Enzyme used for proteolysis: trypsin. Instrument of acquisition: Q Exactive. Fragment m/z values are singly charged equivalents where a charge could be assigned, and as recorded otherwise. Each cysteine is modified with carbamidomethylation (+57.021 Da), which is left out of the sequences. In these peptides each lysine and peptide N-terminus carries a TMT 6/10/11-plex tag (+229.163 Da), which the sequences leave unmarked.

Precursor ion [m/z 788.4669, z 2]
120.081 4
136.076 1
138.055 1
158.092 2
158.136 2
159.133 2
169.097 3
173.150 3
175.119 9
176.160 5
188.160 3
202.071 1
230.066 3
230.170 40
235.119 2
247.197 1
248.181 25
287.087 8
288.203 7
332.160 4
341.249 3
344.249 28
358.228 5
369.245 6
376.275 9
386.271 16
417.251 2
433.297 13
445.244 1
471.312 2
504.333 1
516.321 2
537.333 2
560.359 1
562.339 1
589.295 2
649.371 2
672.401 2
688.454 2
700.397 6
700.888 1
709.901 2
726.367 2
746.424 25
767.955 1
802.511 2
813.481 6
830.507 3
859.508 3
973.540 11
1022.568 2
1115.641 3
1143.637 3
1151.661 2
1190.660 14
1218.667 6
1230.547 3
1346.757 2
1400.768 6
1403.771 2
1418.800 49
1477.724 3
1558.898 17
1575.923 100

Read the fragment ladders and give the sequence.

Given a precursor m/z of 788.4669 and a charge of 2+, the neutral mass equals 1574.919 Da.

The y ladder begins at 19.018 (water plus a proton) and is read from the C-terminus:
y1 376.275: +357.257 = K(+229.16)
y2 433.297: +57.022 = G
y3 562.339: +129.042 = E
y4 649.371: +87.032 = S
y5 746.424: +97.053 = P
y6 859.508: +113.084 = L/I
y7 1022.568: +163.060 = Y
y9 1190.660: +168.092 = a gap that could be A + P
From the last y ion to the intact peptide (MH+): 385.27 = R with the terminal +229.16

Start at 1.007 (a proton) and follow the b series from the N-terminus:
b1 386.271: +385.264 = R with the terminal +229.16
b? 830.507: +444.236 = a stretch that the mass alone does not identify
b? 1143.637: +313.130 = a stretch that the mass alone does not identify
Subtracting water and the last b ion from MH+: 414.28 = a gap that could be G + K(+229.16)

Putting the steps together: R[168.092 Da]YLPSEGK. This is not a full sequence. I and L are not distinguished.

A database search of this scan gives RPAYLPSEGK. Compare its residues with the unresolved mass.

168.092: PA, 168.090 by calculation
Calculated mass 1574.919 Da; observed 1574.919 Da.

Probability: 99%
Fragment assignments:
imm Y 136.076
cleaved tag 230.170
int PAY 332.160
y1 376.275
b1 386.271
y2 433.297
int PAYL 445.244
b3-NH3 537.333
y3 562.339
y4 649.371
b4-NH3 700.397
y5 746.424
a5 802.511
b5-NH3 813.481
b5 830.507
y6 859.508
y7 1022.568
a8 1115.641
b8 1143.637
y9 1190.660
prec 1575.923